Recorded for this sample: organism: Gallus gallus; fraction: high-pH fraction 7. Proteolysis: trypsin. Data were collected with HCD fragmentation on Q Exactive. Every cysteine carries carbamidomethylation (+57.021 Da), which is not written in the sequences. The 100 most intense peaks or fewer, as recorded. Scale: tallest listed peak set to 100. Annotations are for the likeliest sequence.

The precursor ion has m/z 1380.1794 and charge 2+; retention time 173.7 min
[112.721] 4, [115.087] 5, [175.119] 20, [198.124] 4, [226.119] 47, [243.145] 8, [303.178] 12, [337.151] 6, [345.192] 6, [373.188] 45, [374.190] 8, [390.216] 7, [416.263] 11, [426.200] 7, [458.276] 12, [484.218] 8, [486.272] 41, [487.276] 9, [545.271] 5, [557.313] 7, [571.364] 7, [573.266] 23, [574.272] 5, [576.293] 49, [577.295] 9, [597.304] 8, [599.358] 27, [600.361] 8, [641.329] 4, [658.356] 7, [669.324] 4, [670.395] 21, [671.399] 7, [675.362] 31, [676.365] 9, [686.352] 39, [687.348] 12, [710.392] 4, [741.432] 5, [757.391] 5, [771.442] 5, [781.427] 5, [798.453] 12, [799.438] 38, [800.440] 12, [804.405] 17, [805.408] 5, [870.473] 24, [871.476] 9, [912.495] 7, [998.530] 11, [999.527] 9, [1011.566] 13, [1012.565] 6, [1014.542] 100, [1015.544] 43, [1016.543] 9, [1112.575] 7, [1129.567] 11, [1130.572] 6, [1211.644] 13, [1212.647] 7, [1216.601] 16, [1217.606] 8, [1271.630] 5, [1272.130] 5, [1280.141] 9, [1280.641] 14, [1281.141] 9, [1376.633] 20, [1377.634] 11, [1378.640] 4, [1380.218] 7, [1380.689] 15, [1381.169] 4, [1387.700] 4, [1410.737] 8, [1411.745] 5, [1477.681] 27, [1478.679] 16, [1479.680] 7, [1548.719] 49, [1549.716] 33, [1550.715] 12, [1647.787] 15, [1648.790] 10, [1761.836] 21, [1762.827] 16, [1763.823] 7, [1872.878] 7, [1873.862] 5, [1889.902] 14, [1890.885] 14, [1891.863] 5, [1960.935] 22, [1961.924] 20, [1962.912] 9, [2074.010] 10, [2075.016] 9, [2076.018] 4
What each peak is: {"175.119": "y1", "198.124": "int(PQ-CO)", "226.119": "int(PQ)", "303.178": "y2", "373.188": "int(PQF)", "374.190": "int(PQF) isotope", "416.263": "y3", "426.200": "b4", "486.272": "int(PQFL)", "487.276": "int(PQFL) isotope", "545.271": "a5", "573.266": "b5", "574.272": "b5 isotope", "576.293": "y4", "577.295": "y4 isotope", "599.358": "int(PQFLL)", "600.361": "int(PQFLL) isotope", "658.356": "a6", "669.324": "b6-NH3", "670.395": "int(PQFLLA)", "671.399": "int(PQFLLA) isotope", "675.362": "y5", "676.365": "y5 isotope", "686.352": "b6", "771.442": "a7", "781.427": "b7-H2O", "799.438": "b7", "800.440": "b7 isotope", "804.405": "y6", "805.408": "y6 isotope", "870.473": "b8", "871.476": "b8 isotope", "998.530": "b9", "999.527": "b9 isotope", "1014.542": "y8", "1015.544": "y8 isotope", "1016.543": "y8 2nd isotope", "1112.575": "b10", "1129.567": "y9", "1130.572": "y9 isotope", "1211.644": "b11", "1212.647": "b11 isotope", "1216.601": "y10", "1217.606": "y10 isotope", "1271.630": "y22-NH3++", "1272.130": "y22-NH3++ isotope", "1280.141": "y22++", "1280.641": "y22++ isotope", "1281.141": "y22++ 2nd isotope", "1376.633": "y11", "1377.634": "y11 isotope", "1378.640": "y11 2nd isotope", "1477.681": "y12", "1478.679": "y12 isotope", "1479.680": "y12 2nd isotope", "1548.719": "y13", "1549.716": "y13 isotope", "1550.715": "y13 2nd isotope", "1647.787": "y14", "1648.790": "y14 isotope", "1761.836": "y15", "1762.827": "y15 isotope", "1763.823": "y15 2nd isotope", "1889.902": "y16", "1960.935": "y17", "1961.924": "y17 isotope", "1962.912": "y17 2nd isotope", "2074.010": "y18", "2075.016": "y18 isotope", "2076.018": "y18 2nd isotope"}
ID: AEPQFLLAQNVATCSDPLEVCLQR
Posterior probability: 0.99
Alternatives: -
Mods: only the fixed ones
Elemental formula: C118H191N33O39S2
Theoretical neutral mass: 2758.3418 Da
Mass error: +0.9 ppm
Bond coverage: 20 of 23
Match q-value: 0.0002
Precursor neutral mass: 2758.344 Da
Residues the ladder does not order: A1-E2, P3-Q4, P17-L18